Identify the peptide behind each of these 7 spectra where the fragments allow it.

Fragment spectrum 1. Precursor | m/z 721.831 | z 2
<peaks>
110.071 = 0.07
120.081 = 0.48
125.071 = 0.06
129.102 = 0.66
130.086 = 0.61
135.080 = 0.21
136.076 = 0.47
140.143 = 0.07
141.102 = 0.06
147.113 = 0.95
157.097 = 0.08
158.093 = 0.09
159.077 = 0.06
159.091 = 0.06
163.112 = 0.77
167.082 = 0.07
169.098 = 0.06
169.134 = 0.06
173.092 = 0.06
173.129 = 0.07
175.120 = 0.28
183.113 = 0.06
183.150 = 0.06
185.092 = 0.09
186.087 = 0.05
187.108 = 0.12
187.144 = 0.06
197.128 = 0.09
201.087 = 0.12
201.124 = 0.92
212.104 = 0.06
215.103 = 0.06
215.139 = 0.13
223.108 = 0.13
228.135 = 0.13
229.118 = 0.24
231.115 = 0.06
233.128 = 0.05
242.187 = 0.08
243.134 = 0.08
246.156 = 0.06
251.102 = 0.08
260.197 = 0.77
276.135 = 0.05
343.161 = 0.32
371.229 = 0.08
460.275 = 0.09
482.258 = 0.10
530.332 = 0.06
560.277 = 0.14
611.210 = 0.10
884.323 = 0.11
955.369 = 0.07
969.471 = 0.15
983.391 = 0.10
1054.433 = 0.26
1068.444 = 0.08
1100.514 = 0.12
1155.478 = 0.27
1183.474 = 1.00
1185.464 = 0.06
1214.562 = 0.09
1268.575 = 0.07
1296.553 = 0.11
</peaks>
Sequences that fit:
  DLNMDC[+57.0215]IVAEIK with a sodium ion in place of a proton (+21.982 Da) (unlocalised) | probable, 90%
Precursor neutral mass: 1441.647 Da
Labelled peaks: {"y1-H2O": 129.102, "y1-NH3": 130.086, "y1": 147.113, "internal AE-CO": 173.092, "internal AE": 201.087, "a2": 201.124, "internal EI-CO": 215.139, "internal LN": 228.135, "b2": 229.118, "y2-H2O": 242.187, "internal EI": 243.134, "y2": 260.197, "b3": 343.161, "y3-H2O": 371.229, "y4": 460.275, "b5": 611.210, "b7": 884.323, "y8": 969.471, "b8": 983.391, "b9": 1054.433, "y9": 1100.514, "a10": 1155.478, "b10": 1183.474, "y10": 1214.562, "b11": 1296.553}

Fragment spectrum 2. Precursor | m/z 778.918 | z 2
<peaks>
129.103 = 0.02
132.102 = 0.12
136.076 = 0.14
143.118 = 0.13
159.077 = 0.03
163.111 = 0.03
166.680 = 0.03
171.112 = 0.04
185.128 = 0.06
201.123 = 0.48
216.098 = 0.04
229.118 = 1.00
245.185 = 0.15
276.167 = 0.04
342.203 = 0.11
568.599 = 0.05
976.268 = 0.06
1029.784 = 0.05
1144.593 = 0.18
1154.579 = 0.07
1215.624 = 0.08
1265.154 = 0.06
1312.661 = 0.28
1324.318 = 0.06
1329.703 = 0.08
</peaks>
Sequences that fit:
  VELATGRPNTN[+0.9840]TGLL | possible, 55%
  VELATGRPN[+0.9840]TNTGLL | unlikely, 30%
Positional isomers that this scan does not fully resolve.
Protein match: Phycobilisome 7.8 kDa linker polypeptide, allophycocyanin-associated, core (apcC, P06114)
Protein's organism: Synechococcus sp.
Precursor neutral mass: 1555.821 Da
Labelled peaks for the first candidate: {"y1": 132.102, "internal GL-CO": 143.118, "internal TG": 159.077, "internal GL": 171.112, "internal LA": 185.128, "a2": 201.123, "internal NT": 216.098, "b2": 229.118, "y2": 245.185, "b3": 342.203, "y11": 1144.593, "b11": 1154.579, "y12": 1215.624, "b13": 1312.661}

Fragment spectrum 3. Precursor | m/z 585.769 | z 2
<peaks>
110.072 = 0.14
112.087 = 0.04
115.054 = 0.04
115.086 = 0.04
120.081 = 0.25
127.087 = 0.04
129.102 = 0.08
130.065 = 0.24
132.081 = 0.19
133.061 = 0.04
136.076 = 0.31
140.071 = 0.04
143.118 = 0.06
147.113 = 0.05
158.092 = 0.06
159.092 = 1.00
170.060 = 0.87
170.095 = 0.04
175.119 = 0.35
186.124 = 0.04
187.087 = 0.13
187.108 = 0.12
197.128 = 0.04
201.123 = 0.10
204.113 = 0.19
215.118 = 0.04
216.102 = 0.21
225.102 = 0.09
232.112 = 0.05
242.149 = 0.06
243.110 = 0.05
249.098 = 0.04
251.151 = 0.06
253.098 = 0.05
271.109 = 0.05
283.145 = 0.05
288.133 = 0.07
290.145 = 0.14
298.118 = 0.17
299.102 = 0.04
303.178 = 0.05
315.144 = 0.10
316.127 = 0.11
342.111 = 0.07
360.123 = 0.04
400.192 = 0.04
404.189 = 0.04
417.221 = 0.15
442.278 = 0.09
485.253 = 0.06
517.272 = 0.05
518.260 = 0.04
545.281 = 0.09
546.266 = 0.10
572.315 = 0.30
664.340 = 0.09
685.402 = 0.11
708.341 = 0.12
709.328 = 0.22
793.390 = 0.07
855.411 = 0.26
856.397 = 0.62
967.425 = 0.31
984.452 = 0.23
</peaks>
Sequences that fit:
  WQFYQ[+0.9840]NQR | probable, 95%
Bond coverage: 7 of 7
Precursor neutral mass: 1169.523 Da
Order not shown by the fragments: none
Labelled peaks: {"imm R-NH3": 112.087, "imm F": 120.081, "imm Y": 136.076, "y1-NH3": 158.092, "imm W": 159.092, "y1": 175.119, "internal NQ": 243.110, "b2-NH3": 298.118, "y2": 303.178, "b2": 315.144, "y3-NH3": 400.192, "y3": 417.221, "y4": 546.266, "y5": 709.328, "y6": 856.397, "y7-NH3": 967.425, "y7": 984.452}

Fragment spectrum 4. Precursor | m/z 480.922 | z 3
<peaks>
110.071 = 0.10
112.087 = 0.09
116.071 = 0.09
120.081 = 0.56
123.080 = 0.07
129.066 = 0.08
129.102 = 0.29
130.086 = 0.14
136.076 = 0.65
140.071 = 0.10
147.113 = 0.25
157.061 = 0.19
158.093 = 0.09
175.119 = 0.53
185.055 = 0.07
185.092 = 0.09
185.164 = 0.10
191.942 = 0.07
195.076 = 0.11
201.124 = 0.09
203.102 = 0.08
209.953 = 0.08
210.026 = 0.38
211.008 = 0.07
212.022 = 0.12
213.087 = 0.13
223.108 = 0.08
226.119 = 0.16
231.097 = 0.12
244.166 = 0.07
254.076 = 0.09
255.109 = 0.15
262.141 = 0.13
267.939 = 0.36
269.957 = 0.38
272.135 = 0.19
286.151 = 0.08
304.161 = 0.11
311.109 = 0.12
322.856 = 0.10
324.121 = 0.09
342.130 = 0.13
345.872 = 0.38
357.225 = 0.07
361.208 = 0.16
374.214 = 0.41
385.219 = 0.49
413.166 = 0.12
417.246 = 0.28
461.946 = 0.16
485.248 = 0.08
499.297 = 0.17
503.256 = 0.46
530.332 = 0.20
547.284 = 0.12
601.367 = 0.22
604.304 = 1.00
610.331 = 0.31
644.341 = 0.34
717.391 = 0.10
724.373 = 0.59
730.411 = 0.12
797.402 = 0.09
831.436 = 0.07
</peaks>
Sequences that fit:
  DRLPQNLTQ[+0.9840]AQR | probable, 95%
Bond coverage: 8 of 11
Protein match: 6-phosphogluconate dehydrogenase, decarboxylating (gnd, P21577)
Protein's organism: Synechococcus elongatus
Precursor neutral mass: 1439.744 Da
Order not shown by the fragments: D1-R2, P4-Q5, A10-Q11
Labelled peaks: {"imm R-NH3": 112.087, "y1-NH3": 158.093, "y1": 175.119, "b2-NH3": 255.109, "b2": 272.135, "y2-NH3": 286.151, "a3": 357.225, "y3": 374.214, "b3": 385.219, "y4-H2O": 485.248, "y4": 503.256, "y5": 604.304, "b5": 610.331, "y6": 717.391, "b6": 724.373, "y7": 831.436}

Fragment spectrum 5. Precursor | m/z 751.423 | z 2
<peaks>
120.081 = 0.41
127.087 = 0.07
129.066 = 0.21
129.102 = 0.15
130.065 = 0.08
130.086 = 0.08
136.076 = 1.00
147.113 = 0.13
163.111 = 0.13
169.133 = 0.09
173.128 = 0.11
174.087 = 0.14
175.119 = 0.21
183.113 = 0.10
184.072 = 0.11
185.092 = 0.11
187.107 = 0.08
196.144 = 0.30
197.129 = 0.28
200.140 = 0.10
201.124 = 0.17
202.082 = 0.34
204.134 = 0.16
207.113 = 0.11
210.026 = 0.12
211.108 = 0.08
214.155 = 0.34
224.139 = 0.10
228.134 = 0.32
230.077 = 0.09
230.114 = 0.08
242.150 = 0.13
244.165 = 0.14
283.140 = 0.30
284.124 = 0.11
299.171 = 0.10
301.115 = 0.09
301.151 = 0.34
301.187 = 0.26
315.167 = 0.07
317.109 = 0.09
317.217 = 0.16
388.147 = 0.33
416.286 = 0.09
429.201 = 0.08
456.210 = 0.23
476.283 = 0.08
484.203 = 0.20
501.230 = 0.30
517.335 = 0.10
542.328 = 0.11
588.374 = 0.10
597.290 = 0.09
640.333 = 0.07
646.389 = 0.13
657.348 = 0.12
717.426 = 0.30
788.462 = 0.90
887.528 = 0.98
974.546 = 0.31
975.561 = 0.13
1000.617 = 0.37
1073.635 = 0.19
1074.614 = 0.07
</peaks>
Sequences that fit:
  ISDNALVAAAVLSTR picked at isotope +1 | confident, 99%
Bond coverage: 8 of 14
Precursor neutral mass: 1500.831 Da (M+1 peak)
Order not shown by the fragments: I1-S2, D3-A5, A10-V11, L12-T14
Labelled peaks: {"a2": 173.128, "y1": 175.119, "b2-H2O": 183.113, "b2": 201.124, "internal VAA": 242.150, "internal NAL": 299.171, "internal DNA": 301.115, "internal SDN": 317.109, "internal SDNA": 388.147, "y4": 476.283, "b5-NH3": 484.203, "b5": 501.230, "b6-NH3": 597.290, "y6": 646.389, "y7": 717.426, "y8": 788.462, "y9": 887.528, "y10": 1000.617}

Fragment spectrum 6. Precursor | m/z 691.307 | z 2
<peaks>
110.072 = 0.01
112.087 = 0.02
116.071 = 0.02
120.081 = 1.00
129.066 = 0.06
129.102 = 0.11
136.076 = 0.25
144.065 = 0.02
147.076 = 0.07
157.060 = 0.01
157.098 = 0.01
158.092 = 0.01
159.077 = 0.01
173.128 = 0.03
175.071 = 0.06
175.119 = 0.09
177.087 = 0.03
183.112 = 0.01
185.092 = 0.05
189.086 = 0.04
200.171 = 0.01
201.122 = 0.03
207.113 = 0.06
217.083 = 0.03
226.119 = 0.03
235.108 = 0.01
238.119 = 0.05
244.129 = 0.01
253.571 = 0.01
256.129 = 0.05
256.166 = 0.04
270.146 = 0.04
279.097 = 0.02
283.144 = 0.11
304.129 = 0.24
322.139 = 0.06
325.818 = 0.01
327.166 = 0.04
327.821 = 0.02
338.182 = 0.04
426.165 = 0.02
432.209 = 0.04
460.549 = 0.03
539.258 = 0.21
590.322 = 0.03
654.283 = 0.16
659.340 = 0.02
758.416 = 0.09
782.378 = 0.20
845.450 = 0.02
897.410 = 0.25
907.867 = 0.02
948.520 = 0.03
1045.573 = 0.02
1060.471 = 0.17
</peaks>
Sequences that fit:
  SSFYDKN[+0.9840]SNYR | probable, 95%
Bond coverage: 8 of 10
Protein match: Phycobilisome rod-core linker polypeptide (Synpcc7942_2030, Q31LK9)
Protein's organism: Synechococcus elongatus
Precursor neutral mass: 1380.599 Da
Order not shown by the fragments: S8-N9
Labelled peaks: {"imm R-NH3": 112.087, "imm F": 120.081, "imm Y": 136.076, "a2": 147.076, "b2-H2O": 157.060, "y1-NH3": 158.092, "b2": 175.071, "y1": 175.119, "internal SF-CO": 207.113, "internal SF": 235.108, "internal DK": 244.129, "internal YD": 279.097, "b3-H2O": 304.129, "b3": 322.139, "y2": 338.182, "internal FYD": 426.165, "y4": 539.258, "y5": 654.283, "y6": 782.378, "y7": 897.410, "y8": 1060.471}

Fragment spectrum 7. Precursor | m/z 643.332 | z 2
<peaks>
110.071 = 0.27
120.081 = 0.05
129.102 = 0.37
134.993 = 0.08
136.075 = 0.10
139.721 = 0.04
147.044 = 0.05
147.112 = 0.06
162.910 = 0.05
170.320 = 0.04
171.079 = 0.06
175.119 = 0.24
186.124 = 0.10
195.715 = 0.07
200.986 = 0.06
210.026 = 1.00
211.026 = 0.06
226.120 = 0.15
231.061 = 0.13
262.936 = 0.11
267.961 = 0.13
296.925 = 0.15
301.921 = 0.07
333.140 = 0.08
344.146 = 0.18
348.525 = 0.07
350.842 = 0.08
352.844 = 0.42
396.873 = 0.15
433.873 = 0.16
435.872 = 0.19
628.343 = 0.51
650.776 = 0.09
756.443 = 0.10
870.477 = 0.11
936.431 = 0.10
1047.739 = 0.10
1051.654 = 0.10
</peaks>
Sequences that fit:
  DDLANKPENIR picked at isotope +1 | confident, 99%
Bond coverage: 6 of 10
Protein match: Elongation factor Ts (tsf, Q31K58)
Protein's organism: Synechococcus elongatus
Precursor neutral mass: 1284.649 Da (M+1 peak)
Order not shown by the fragments: P7-I10
Labelled peaks: {"y1": 175.119, "b2": 231.061, "b3": 344.146, "y5": 628.343, "y6": 756.443, "y7": 870.477}

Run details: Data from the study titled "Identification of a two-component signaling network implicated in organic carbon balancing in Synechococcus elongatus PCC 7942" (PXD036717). The sample is from Synechococcus elongatus PCC 7942 = FACHB-805. The study looks for two-component signaling proteins in Synechococcus elongatus PCC 7942 that may sense sugar or energy status, using a strain engineered to export sucrose (CscB-SPS). Proximity labeling with APEX2 fused to RpaA, CikB, ManS or NblS mapped the protein interactors of each factor against the parent strain without the fusion. The runs here are combined search outputs for each bait-versus-control comparison. Peptides were produced with trypsin as the protease. The data come from Q Exactive. Charge deconvolution was applied to those fragments whose charge was readable.